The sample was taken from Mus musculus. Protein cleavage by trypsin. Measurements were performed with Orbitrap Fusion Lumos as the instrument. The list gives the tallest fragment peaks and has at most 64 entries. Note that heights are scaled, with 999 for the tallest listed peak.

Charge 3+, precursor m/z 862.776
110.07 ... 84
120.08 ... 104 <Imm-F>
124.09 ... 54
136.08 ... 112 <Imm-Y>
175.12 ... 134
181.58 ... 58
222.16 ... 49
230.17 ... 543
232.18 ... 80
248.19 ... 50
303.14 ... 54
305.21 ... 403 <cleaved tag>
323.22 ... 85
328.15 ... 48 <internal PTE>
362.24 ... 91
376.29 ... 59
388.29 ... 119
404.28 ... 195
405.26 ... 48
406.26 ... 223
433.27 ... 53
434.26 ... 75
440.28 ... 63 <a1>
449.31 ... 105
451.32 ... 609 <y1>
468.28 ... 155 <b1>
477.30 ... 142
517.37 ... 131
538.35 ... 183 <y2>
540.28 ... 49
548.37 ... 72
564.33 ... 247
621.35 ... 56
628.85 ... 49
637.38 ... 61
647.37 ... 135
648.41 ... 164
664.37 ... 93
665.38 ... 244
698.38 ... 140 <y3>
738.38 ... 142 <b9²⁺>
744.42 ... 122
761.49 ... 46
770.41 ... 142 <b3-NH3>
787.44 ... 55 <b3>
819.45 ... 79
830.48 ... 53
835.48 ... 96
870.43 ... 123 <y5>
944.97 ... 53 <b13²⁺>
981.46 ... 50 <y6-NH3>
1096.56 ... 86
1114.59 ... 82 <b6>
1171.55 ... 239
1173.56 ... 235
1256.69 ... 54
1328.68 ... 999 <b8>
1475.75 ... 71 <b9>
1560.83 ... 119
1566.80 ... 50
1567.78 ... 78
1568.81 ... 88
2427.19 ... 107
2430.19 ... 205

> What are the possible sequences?
(tmtpro)-YYRPTEVDFLQGDC(cam)SK(tmtpro) (very strong)

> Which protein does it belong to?
GDP-mannose 4,6 dehydratase (Gmds, Q8K0C9), residues 323 to 338.

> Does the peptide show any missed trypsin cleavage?
Zero.

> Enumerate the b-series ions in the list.
b1, b3, b6, b8, b9 and b13.